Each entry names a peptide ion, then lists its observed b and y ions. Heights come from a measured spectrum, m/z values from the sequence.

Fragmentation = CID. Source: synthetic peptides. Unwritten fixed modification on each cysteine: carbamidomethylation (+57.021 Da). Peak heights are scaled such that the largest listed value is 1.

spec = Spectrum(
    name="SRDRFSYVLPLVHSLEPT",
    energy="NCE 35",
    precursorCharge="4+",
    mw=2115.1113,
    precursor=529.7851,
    msms={172.428: (0.007, "b4³⁺"), 180.087: (0.001, "b3²⁺"), 217.118: (0.180, "y2"), 221.450: (0.002, "b5³⁺"), 244.140: (0.009, "b2"), 258.138: (0.008, "b4²⁺"), 331.672: (0.007, "b5²⁺"), 342.172: (0.010, "y6²⁺"), 346.161: (0.013, "y3"), 359.167: (0.020, "b3"), 375.188: (0.019, "b6²⁺"), 375.533: (0.019, "b9³⁺"), 391.706: (0.003, "y7²⁺"), 407.884: (0.056, "b10³⁺"), 445.579: (0.021, "b11³⁺"), 448.248: (0.014, "y8²⁺"), 456.720: (0.028, "b7²⁺"), 478.602: (0.033, "b12³⁺"), 506.254: (0.085, "b8²⁺"), 515.268: (0.449, "b4"), 524.288: (0.017, "b13³⁺"), 546.277: (0.003, "y5"), 553.298: (0.242, "b14³⁺"), 553.316: (0.242, "y10²⁺"), 562.796: (0.347, "b9²⁺"), 590.993: (0.071, "b15³⁺"), 602.850: (0.031, "y11²⁺"), 611.322: (0.017, "b10²⁺"), 625.000: (0.195, "y16³⁺"), 662.337: (0.016, "b5"), 666.358: (0.143, "b17³⁺"), 667.864: (0.668, "b11²⁺"), 683.336: (0.012, "y6"), 684.382: (0.016, "y12²⁺"), 717.399: (1.000, "b12²⁺"), 727.898: (0.003, "y13²⁺"), 749.369: (0.003, "b6"), 782.404: (0.007, "y7"), 785.928: (0.036, "b13²⁺"), 801.432: (0.002, "y14²⁺"), 829.444: (0.007, "b14²⁺"), 879.483: (0.005, "y15²⁺"), 895.488: (0.006, "y8"), 912.432: (0.001, "b7"), 992.541: (0.002, "y9"), 1124.585: (0.001, "b9"), 1334.722: (0.001, "b11")}
)

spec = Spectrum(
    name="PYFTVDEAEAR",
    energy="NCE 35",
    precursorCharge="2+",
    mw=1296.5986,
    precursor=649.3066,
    msms={246.156: (0.071, "y2"), 261.123: (0.333, "b2"), 288.143: (0.001, "y5²⁺"), 375.199: (0.059, "y3"), 395.190: (0.004, "y7²⁺"), 408.192: (0.238, "b3"), 446.236: (0.134, "y4"), 509.239: (0.150, "b4"), 519.249: (0.029, "y9²⁺"), 575.278: (0.250, "y5"), 600.780: (0.035, "y10²⁺"), 608.308: (0.166, "b5"), 690.305: (0.845, "y6"), 723.335: (0.147, "b6"), 789.374: (0.392, "y7"), 852.377: (0.039, "b7"), 890.421: (0.667, "y8"), 923.415: (0.050, "b8"), 1037.490: (1.000, "y9"), 1052.457: (0.060, "b9"), 1123.494: (0.021, "b10"), 1200.553: (0.085, "y10")}
)

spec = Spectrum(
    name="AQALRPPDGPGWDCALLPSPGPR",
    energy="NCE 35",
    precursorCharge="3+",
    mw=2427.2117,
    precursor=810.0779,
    msms={271.140: (0.010, "b3"), 272.172: (0.003, "y2"), 305.669: (0.007, "y6²⁺"), 329.193: (0.001, "y3"), 362.211: (0.002, "y7²⁺"), 384.224: (0.006, "b4"), 425.233: (0.001, "b8²⁺"), 426.246: (0.033, "y4"), 453.743: (0.002, "b9²⁺"), 454.272: (0.001, "y9²⁺"), 502.270: (0.001, "b10²⁺"), 513.278: (0.017, "y5"), 530.780: (0.001, "b11²⁺"), 534.287: (0.001, "y10²⁺"), 540.325: (0.092, "b5"), 610.331: (0.647, "y6"), 623.820: (0.047, "b12²⁺"), 637.378: (0.002, "b6"), 681.333: (0.025, "b13²⁺"), 684.840: (0.004, "y12²⁺"), 713.351: (0.004, "y13²⁺"), 723.415: (0.172, "y7"), 734.431: (0.003, "b7"), 761.349: (0.057, "b14²⁺"), 761.877: (0.057, "y14²⁺"), 790.388: (0.042, "y15²⁺"), 796.867: (0.110, "b15²⁺"), 836.499: (0.089, "y8"), 849.458: (0.023, "b8"), 853.409: (0.330, "b16²⁺"), 896.428: (0.026, "y17²⁺"), 906.479: (0.011, "b9"), 907.536: (0.038, "y9"), 909.951: (1.000, "b17²⁺"), 944.954: (0.162, "y18²⁺"), 958.478: (0.016, "b18²⁺"), 1001.994: (0.081, "b19²⁺"), 1023.005: (0.059, "y19²⁺"), 1050.520: (0.007, "b20²⁺"), 1060.553: (0.007, "b11"), 1067.567: (0.036, "y10"), 1079.031: (0.002, "b21²⁺"), 1079.547: (0.043, "y20²⁺"), 1115.065: (0.138, "y21²⁺"), 1127.557: (0.003, "b22²⁺"), 1179.095: (0.001, "y22²⁺"), 1182.594: (0.024, "y11"), 1246.633: (0.007, "b12"), 1361.660: (0.005, "b13"), 1368.673: (0.003, "y12"), 1425.694: (0.001, "y13"), 1521.690: (0.001, "b14"), 1522.747: (0.001, "y14"), 1579.769: (0.002, "y15"), 1592.727: (0.001, "b15"), 1705.812: (0.002, "b16"), 1818.896: (0.003, "b17")}
)

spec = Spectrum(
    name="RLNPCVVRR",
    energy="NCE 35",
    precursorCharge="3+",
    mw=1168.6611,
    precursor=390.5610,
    msms={166.114: (0.007, "y2²⁺"), 175.119: (0.496, "y1"), 192.621: (0.003, "b3²⁺"), 241.148: (0.138, "b4²⁺"), 265.182: (0.057, "y4²⁺"), 270.192: (0.081, "b2"), 321.163: (0.039, "b5²⁺"), 331.220: (0.096, "y2"), 345.197: (0.043, "y5²⁺"), 370.697: (0.311, "b6²⁺"), 384.235: (1.000, "b3"), 393.724: (0.044, "y6²⁺"), 430.288: (0.193, "y3"), 450.745: (0.312, "y7²⁺"), 481.288: (0.053, "b4"), 498.282: (0.707, "b8²⁺"), 507.287: (0.554, "y8²⁺"), 529.357: (0.080, "y4"), 641.319: (0.107, "b5"), 689.388: (0.008, "y5"), 740.387: (0.051, "b6"), 786.440: (0.010, "y6"), 839.456: (0.046, "b7"), 900.483: (0.002, "y7")}
)

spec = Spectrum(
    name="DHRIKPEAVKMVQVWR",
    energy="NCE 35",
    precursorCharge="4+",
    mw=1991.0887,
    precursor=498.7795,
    msms={175.119: (0.103, "y1"), 181.103: (0.009, "y2²⁺"), 205.101: (0.013, "b3²⁺"), 217.463: (0.030, "b5³⁺"), 253.093: (0.069, "b2"), 316.181: (0.018, "y7³⁺"), 316.507: (0.109, "b8³⁺"), 325.690: (0.096, "b5²⁺"), 344.200: (0.058, "y5²⁺"), 349.204: (0.038, "y8³⁺"), 349.530: (0.038, "b9³⁺"), 361.198: (0.162, "y2"), 374.217: (0.046, "b6²⁺"), 392.228: (0.139, "b10³⁺"), 409.194: (0.103, "b3"), 409.721: (0.103, "y6²⁺"), 448.248: (1.000, "y11³⁺"), 460.267: (0.800, "y3"), 468.931: (0.274, "b12³⁺"), 473.768: (0.225, "y7²⁺"), 474.257: (0.217, "b8²⁺"), 511.617: (0.067, "b13³⁺"), 522.278: (0.127, "b4"), 523.302: (0.124, "y8²⁺"), 523.791: (0.124, "b9²⁺"), 558.821: (0.339, "y9²⁺"), 580.675: (0.166, "y14³⁺"), 588.325: (0.650, "y4"), 606.666: (0.112, "b15³⁺"), 623.342: (0.191, "y10²⁺"), 626.361: (0.188, "y15³⁺"), 650.373: (0.178, "b5"), 653.358: (0.098, "b11²⁺"), 671.869: (0.571, "y11²⁺"), 687.394: (0.147, "y5"), 702.893: (0.034, "b12²⁺"), 747.426: (0.018, "b6"), 792.458: (0.007, "y13²⁺"), 816.456: (0.012, "b14²⁺"), 818.434: (0.081, "y6"), 870.509: (0.009, "y14²⁺"), 876.469: (0.004, "b7"), 909.496: (0.009, "b15²⁺"), 939.038: (0.002, "y15²⁺"), 946.529: (0.025, "y7"), 947.506: (0.018, "b8"), 1045.598: (0.005, "y8"), 1046.574: (0.010, "b9"), 1116.635: (0.007, "y9")}
)

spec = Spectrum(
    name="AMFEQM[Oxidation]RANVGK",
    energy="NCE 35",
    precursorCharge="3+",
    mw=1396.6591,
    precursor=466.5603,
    msms={147.113: (0.001, "y1"), 152.105: (0.001, "y3²⁺"), 203.085: (0.049, "b2"), 204.134: (0.005, "y2"), 209.126: (0.001, "y4²⁺"), 303.203: (0.001, "y3"), 322.696: (0.003, "y6²⁺"), 350.153: (0.007, "b3"), 396.213: (0.008, "y7²⁺"), 417.246: (0.003, "y4"), 460.243: (0.023, "y8²⁺"), 479.196: (0.002, "b4"), 488.283: (0.002, "y5"), 491.218: (0.001, "b8²⁺"), 524.764: (0.079, "y9²⁺"), 548.239: (0.001, "b9²⁺"), 597.773: (0.006, "b10²⁺"), 598.298: (1.000, "y10²⁺"), 607.254: (0.005, "b5"), 626.284: (0.003, "b11²⁺"), 644.384: (0.001, "y6"), 663.818: (0.030, "y11²⁺"), 754.290: (0.001, "b6"), 910.391: (0.001, "b7"), 919.478: (0.001, "y8")}
)

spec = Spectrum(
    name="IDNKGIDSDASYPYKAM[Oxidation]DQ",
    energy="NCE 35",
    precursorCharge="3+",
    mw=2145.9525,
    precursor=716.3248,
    msms={229.118: (0.003, "b2"), 262.103: (0.027, "y2"), 304.639: (0.001, "y5²⁺"), 343.161: (0.006, "b3"), 378.698: (0.001, "b7²⁺"), 386.171: (0.002, "y6²⁺"), 409.139: (0.012, "y3"), 434.697: (0.437, "y7²⁺"), 471.256: (0.009, "b4"), 479.727: (0.029, "b9²⁺"), 480.176: (0.029, "y4"), 515.246: (0.026, "b10²⁺"), 516.229: (0.145, "y8²⁺"), 528.278: (0.007, "b5"), 558.762: (0.063, "b11²⁺"), 559.745: (0.033, "y9²⁺"), 608.271: (0.061, "y5"), 640.294: (0.394, "b12²⁺"), 641.362: (0.087, "b6"), 652.777: (0.003, "y11²⁺"), 688.820: (0.038, "b13²⁺"), 753.806: (0.016, "y13²⁺"), 756.389: (0.030, "b7"), 770.352: (0.022, "b14²⁺"), 771.334: (0.055, "y6"), 810.348: (0.002, "y14²⁺"), 834.399: (0.048, "b15²⁺"), 838.859: (0.001, "y15²⁺"), 843.421: (0.008, "b8"), 868.387: (1.000, "y7"), 902.907: (0.003, "y16²⁺"), 943.435: (0.303, "b17²⁺"), 958.448: (0.022, "b9"), 959.928: (0.012, "y17²⁺"), 1000.949: (0.203, "b18²⁺"), 1017.441: (0.008, "y18²⁺"), 1029.485: (0.034, "b10"), 1031.450: (0.053, "y8"), 1116.517: (0.081, "b11"), 1118.482: (0.040, "y9"), 1189.519: (0.001, "y10"), 1279.580: (0.146, "b12"), 1304.546: (0.001, "y11"), 1539.696: (0.001, "b14")}
)

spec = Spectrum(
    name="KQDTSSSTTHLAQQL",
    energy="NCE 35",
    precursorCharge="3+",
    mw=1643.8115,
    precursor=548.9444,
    msms={257.161: (0.016, "b2"), 260.160: (0.044, "y2"), 324.153: (0.002, "b6²⁺"), 355.203: (0.001, "y6²⁺"), 367.669: (0.004, "b7²⁺"), 372.188: (0.023, "b3"), 388.219: (0.033, "y3"), 418.193: (0.015, "b8²⁺"), 456.251: (0.020, "y8²⁺"), 459.256: (0.004, "y4"), 468.717: (0.114, "b9²⁺"), 473.235: (0.007, "b4"), 499.767: (0.024, "y9²⁺"), 537.247: (0.170, "b10²⁺"), 543.283: (0.030, "y10²⁺"), 560.267: (0.003, "b5"), 572.340: (0.007, "y5"), 586.799: (0.002, "y11²⁺"), 593.789: (0.049, "b11²⁺"), 629.307: (0.377, "b12²⁺"), 637.323: (0.004, "y12²⁺"), 647.299: (0.006, "b6"), 693.336: (0.542, "b13²⁺"), 709.399: (0.024, "y6"), 757.366: (1.000, "b14²⁺"), 810.447: (0.001, "y7"), 835.379: (0.002, "b8")}
)

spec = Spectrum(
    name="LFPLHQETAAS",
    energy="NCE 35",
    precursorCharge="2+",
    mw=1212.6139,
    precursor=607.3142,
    msms={177.087: (0.012, "y2"), 248.124: (0.009, "y3"), 261.160: (0.101, "b2"), 304.681: (0.001, "b5²⁺"), 349.172: (0.019, "y4"), 358.213: (0.007, "b3"), 372.170: (0.001, "y7²⁺"), 433.232: (0.003, "b7²⁺"), 471.297: (0.011, "b4"), 477.238: (0.511, "y9²⁺"), 483.756: (0.030, "b8²⁺"), 519.274: (0.226, "b9²⁺"), 550.772: (0.027, "y10²⁺"), 554.793: (1.000, "b10²⁺"), 736.414: (0.021, "b6"), 743.332: (0.022, "y7"), 856.416: (0.008, "y8"), 865.457: (0.059, "b7"), 953.469: (0.527, "y9"), 966.504: (0.060, "b8"), 1037.542: (0.155, "b9"), 1100.537: (0.002, "y10"), 1108.579: (0.014, "b10")}
)

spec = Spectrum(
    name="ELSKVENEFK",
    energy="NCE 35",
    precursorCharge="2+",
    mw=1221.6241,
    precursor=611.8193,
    msms={243.134: (0.046, "b2"), 279.168: (0.002, "b5²⁺"), 294.181: (0.705, "y2"), 330.166: (0.035, "b3"), 383.193: (0.008, "y6²⁺"), 423.224: (0.057, "y3"), 447.240: (0.126, "y7²⁺"), 458.261: (0.062, "b4"), 465.232: (0.015, "b8²⁺"), 490.756: (0.866, "y8²⁺"), 537.267: (0.342, "y4"), 547.298: (0.328, "y9²⁺"), 557.329: (0.126, "b5"), 666.309: (0.714, "y5"), 686.372: (0.132, "b6"), 765.378: (1.000, "y6"), 800.415: (0.049, "b7"), 893.473: (0.275, "y7"), 929.457: (0.452, "b8"), 980.505: (0.527, "y8"), 1076.526: (0.163, "b9"), 1093.589: (0.033, "y9")}
)

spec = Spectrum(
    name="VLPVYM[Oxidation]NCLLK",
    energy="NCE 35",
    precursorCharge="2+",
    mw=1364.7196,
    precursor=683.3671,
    msms={213.160: (0.005, "b2"), 260.197: (0.002, "y2"), 310.213: (0.003, "b3"), 324.181: (0.001, "y5²⁺"), 373.281: (0.001, "y3"), 397.699: (0.001, "y6²⁺"), 409.281: (0.004, "b4"), 479.230: (0.001, "y7²⁺"), 528.764: (0.001, "y8²⁺"), 533.312: (0.003, "y4"), 572.344: (0.005, "b5"), 577.291: (1.000, "y9²⁺"), 633.833: (0.012, "y10²⁺"), 647.354: (0.007, "y5"), 719.380: (0.005, "b6"), 794.390: (0.010, "y6"), 833.423: (0.001, "b7"), 957.453: (0.026, "y7"), 993.453: (0.001, "b8"), 1056.522: (0.004, "y8"), 1106.537: (0.004, "b9"), 1153.574: (0.050, "y9"), 1219.621: (0.010, "b10")}
)

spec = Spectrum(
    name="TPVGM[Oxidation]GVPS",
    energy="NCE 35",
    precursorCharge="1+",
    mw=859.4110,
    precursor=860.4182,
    msms={298.176: (0.005, "b3"), 302.171: (0.001, "y3"), 355.198: (0.004, "b4"), 359.193: (0.001, "y4"), 502.233: (0.018, "b5"), 506.228: (0.002, "y5"), 559.254: (0.036, "b6"), 563.249: (0.019, "y6"), 658.323: (1.000, "b7"), 662.318: (0.005, "y7"), 755.376: (0.017, "b8"), 759.371: (0.004, "y8")}
)

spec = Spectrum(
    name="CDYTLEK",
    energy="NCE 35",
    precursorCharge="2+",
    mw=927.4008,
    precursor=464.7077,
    msms={147.113: (0.104, "y1"), 276.065: (0.470, "b2"), 276.155: (0.470, "y2"), 327.179: (0.030, "y5²⁺"), 384.692: (0.005, "y6²⁺"), 389.239: (0.219, "y3"), 439.128: (0.147, "b3"), 490.287: (0.364, "y4"), 540.176: (0.055, "b4"), 653.260: (1.000, "b5"), 653.350: (1.000, "y5"), 768.377: (0.159, "y6"), 782.303: (0.098, "b6")}
)

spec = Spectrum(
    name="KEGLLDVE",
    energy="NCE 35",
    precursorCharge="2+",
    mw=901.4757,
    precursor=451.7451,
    msms={148.060: (0.292, "y1"), 247.129: (0.172, "y2"), 258.145: (0.017, "b2"), 315.166: (0.007, "b3"), 328.684: (0.028, "b6²⁺"), 362.156: (0.133, "y3"), 378.219: (0.105, "b7²⁺"), 428.250: (0.147, "b4"), 475.240: (0.096, "y4"), 541.334: (0.295, "b5"), 588.324: (0.006, "y5"), 645.345: (0.030, "y6"), 656.361: (0.321, "b6"), 755.430: (1.000, "b7"), 774.388: (0.003, "y7")}
)